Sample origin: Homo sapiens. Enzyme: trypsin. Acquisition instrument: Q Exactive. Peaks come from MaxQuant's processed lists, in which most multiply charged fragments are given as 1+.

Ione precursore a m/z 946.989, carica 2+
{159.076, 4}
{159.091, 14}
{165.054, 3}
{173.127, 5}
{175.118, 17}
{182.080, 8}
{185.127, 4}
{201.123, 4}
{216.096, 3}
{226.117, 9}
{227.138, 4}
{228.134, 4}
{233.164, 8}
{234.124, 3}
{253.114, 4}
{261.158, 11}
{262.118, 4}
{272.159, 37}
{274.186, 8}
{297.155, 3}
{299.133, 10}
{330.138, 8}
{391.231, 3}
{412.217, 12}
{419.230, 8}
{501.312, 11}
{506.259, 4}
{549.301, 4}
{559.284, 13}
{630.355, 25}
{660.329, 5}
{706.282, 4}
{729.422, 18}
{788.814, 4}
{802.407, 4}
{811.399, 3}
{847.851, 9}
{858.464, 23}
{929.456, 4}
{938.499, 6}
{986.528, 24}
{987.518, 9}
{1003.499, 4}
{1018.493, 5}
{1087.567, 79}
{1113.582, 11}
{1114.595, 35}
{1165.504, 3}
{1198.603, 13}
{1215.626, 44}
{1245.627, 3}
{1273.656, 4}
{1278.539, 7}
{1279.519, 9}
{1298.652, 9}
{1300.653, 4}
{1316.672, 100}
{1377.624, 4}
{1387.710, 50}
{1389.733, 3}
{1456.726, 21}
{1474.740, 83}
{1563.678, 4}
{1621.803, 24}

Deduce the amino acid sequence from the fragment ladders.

Precursor at m/z 946.989 and 2+, hence neutral mass 1891.963 Da.

The y-ion series, read from the C-terminus, with a start of 19.018 (water plus a proton):
y1 175.118: +156.100 = R
y2 274.186: +99.068 = V
y4 501.312: +227.126 = a gap that fits A + R, or L/I + N, or Q + V (order open)
y5 630.355: +129.043 = E
y6 729.422: +99.067 = V
y7 858.464: +129.042 = E
y8 986.528: +128.064 = Q
y9 1087.567: +101.039 = T
y10 1215.626: +128.059 = Q
y11 1316.672: +101.046 = T
y12 1387.710: +71.038 = A
y13 1474.740: +87.030 = S
y14 1621.803: +147.063 = F
Going from the last y ion to the whole peptide (MH+): 271.17 = a gap (residues unknown)

From a start of one proton (1.007), the b ions read from the N-terminal end:
b2 159.076: +158.069 = a gap that fits A + S, or G + T (order open)
b3 272.159: +113.083 = L/I
b4 419.230: +147.071 = F
b5 506.259: +87.029 = S

Sequence with mass gaps: [158.069]LFSATQTQEVE[227.126]VR. Read L as L or I.

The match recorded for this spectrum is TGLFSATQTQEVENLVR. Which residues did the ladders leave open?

158.069 Da is TG, whose residues add up to 158.069.
227.126 Da is NL, whose residues add up to 227.127.
Whole peptide: calculated 1891.964 Da, measured 1891.963.

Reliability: 99%
Fragment ions:
159.076 → b2
175.118 → y1
228.134 → internal NL
233.164 → internal LF-CO
261.158 → internal LF
272.159 → b3
274.186 → y2
391.231 → a4
419.230 → b4
501.312 → y4
506.259 → b5
559.284 → b6-H2O
630.355 → y5
660.329 → b7-H2O
729.422 → y6
802.407 → y14-H2O(2+)
858.464 → y7
986.528 → y8
1087.567 → y9
1198.603 → y10-NH3
1215.626 → y10
1298.652 → y11-H2O
1316.672 → y11
1387.710 → y12
1456.726 → y13-H2O
1474.740 → y13
1621.803 → y14